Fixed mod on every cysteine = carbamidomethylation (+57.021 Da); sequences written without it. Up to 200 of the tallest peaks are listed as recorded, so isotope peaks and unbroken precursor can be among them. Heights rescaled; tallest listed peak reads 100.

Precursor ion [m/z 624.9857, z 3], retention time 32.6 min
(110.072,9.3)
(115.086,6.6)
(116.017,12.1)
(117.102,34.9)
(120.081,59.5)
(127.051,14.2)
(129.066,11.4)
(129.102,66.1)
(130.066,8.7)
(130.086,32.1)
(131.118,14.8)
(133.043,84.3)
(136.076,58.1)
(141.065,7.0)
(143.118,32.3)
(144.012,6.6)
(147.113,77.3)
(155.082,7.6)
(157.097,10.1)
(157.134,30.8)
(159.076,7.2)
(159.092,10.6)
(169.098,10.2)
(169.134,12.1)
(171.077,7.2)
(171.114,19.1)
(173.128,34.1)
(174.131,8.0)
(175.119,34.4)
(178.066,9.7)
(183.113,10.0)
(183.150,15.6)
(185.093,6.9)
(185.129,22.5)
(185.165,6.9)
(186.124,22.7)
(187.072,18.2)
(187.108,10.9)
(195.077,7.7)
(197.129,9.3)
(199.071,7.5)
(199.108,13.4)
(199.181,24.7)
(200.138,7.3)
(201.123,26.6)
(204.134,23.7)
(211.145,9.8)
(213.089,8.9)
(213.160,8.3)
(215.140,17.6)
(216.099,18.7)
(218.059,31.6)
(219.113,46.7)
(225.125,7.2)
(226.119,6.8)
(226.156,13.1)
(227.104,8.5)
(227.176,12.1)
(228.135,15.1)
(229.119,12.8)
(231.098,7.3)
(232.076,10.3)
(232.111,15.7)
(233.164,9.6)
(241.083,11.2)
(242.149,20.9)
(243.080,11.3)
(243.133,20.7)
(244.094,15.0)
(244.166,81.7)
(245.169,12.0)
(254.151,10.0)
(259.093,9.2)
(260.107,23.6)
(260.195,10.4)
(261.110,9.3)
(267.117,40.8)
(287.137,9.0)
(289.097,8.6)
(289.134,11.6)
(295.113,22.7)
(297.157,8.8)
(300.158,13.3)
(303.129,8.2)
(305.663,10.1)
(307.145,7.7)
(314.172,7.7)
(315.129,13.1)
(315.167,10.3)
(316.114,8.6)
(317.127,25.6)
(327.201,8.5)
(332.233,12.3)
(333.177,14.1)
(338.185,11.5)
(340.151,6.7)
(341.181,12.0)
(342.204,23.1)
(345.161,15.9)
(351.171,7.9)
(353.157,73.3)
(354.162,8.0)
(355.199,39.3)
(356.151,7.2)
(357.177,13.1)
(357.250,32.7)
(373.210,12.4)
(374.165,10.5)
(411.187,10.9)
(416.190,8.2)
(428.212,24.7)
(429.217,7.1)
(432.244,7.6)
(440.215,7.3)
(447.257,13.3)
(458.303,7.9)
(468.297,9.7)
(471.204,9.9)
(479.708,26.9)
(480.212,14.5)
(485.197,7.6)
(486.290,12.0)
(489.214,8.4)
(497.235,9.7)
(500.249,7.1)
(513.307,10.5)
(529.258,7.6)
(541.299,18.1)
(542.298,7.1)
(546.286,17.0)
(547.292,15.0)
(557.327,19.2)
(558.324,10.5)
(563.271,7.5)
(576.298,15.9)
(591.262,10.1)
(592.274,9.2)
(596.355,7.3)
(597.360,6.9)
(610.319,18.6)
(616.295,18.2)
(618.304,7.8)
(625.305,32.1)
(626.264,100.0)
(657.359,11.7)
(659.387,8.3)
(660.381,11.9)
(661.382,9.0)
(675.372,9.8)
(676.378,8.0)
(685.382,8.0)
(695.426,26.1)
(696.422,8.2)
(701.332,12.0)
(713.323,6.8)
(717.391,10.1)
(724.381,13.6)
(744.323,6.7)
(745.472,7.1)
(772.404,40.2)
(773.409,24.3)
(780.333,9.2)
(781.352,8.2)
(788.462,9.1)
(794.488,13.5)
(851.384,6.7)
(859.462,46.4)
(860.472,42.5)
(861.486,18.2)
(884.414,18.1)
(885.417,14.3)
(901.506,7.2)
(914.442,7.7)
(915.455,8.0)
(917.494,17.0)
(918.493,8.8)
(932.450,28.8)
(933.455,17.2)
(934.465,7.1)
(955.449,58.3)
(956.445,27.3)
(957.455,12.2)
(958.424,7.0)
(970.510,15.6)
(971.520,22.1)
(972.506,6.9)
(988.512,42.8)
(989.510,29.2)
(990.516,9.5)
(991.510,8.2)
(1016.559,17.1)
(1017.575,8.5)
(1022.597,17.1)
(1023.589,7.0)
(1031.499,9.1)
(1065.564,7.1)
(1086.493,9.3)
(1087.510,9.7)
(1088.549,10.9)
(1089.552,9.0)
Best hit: IQDALCALESSQALEPK
Confidence: 0.99
PTMs: only the fixed ones
Elemental formula: C79H133N21O29S
Precursor mass error: +2.9 ppm
Explained intensity: 25%
Observed mass: 1871.935 Da
Order taken from the database: I1-Q2, A7-L8
Interpreted peaks:
129.102	y1-H2O
130.086	y1-NH3
133.043	imm. C(cam)
147.113	y1
187.108	y3++
225.125	b2-NH3
226.156	y2-H2O
242.149	b2
244.166	y2
245.169	y2 iso1
287.137	SQA internal
300.158	DAL internal
303.129	SSQ internal
314.172	ALE internal
315.129	QDA internal
340.151	b3-NH3
345.161	ALC internal
355.199	y3-H2O
357.177	b3
373.210	y3
374.165	SSQA internal
411.187	b4-NH3
428.212	b4
429.217	b4 iso1
486.290	y4
513.307	a5
541.299	b5
542.298	b5 iso1
557.327	y5
685.382	y6
701.332	b6
859.462	y8
860.472	y8 iso1
988.512	y9
989.510	y9 iso1
990.516	y9 iso2

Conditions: Source organism: Homo sapiens. Proteolytic enzyme: trypsin. Recorded with HCD fragmentation (instrument: Orbitrap Fusion Lumos).